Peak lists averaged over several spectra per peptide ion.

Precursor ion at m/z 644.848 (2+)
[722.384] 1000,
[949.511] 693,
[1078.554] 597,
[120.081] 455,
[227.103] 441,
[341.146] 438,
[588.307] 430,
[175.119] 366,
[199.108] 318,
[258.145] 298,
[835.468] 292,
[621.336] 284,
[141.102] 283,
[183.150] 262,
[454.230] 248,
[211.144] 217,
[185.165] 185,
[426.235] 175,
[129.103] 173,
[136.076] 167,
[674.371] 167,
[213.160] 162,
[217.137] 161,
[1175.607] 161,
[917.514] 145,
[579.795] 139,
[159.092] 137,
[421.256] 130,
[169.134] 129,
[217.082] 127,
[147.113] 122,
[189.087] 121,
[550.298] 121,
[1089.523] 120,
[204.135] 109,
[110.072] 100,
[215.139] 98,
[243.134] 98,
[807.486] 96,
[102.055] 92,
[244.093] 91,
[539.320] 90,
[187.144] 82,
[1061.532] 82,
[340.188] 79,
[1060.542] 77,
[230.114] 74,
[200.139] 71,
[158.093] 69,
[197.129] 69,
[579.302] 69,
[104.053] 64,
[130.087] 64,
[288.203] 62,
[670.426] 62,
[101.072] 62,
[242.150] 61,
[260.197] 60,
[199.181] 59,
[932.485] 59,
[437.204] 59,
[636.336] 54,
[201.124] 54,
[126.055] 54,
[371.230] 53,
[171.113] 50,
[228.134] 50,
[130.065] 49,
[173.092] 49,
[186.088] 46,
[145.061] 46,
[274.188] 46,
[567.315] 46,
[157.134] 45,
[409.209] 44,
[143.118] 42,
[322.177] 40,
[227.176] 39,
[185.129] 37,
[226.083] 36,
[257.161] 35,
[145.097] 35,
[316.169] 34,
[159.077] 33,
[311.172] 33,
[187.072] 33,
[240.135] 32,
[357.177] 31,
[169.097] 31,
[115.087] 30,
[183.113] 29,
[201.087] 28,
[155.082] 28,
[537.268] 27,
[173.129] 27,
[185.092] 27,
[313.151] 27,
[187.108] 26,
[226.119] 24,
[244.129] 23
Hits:
  LPENITAEFVR: firm, 99%
Theoretical neutral mass: 1287.6823 Da; Share of listed intensity explained: 65%; Bond coverage: 10 of 10; From protein: Phosphomethylpyrimidine synthase (thiC, P30136); Position in protein: 194-204; Species: Escherichia coli
Annotated peaks: y1 175.119, y2 274.188, y3 421.256, y4 550.298, y5 621.336, y5(2+) 311.172, y6 722.384, y7 835.468, y8 949.511, y9 1078.554, y10 1175.607, y10(2+) 588.307, b2 211.144, b3 340.188, b4 454.230, b5 567.315, y1-NH3 158.093, y2-NH3 257.161, y8-NH3 932.485, y9-H2O 1060.542, y9-NH3 1061.532, y10-H2O(2+) 579.302, y10-NH3(2+) 579.795, b3-H2O 322.177, b4-NH3 437.204, a2 183.150, a4 426.235, a5 539.320, precursor-NH3(2+) 636.336, TA-CO internal 145.097, TA-H2O internal 155.082, TA internal 173.092, IT-CO internal 187.144, IT-H2O internal 197.129, PE-CO internal 199.108, NI-CO internal 200.139, AE internal 201.087, IT internal 215.139, EN-H2O internal 226.083, PE internal 227.103, NI internal 228.134, EN internal 244.093, PEN internal 341.146, ENI internal 357.177, immonium E 102.055, immonium F 120.081

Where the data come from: Species: Escherichia coli. Fragmentation type: HCD.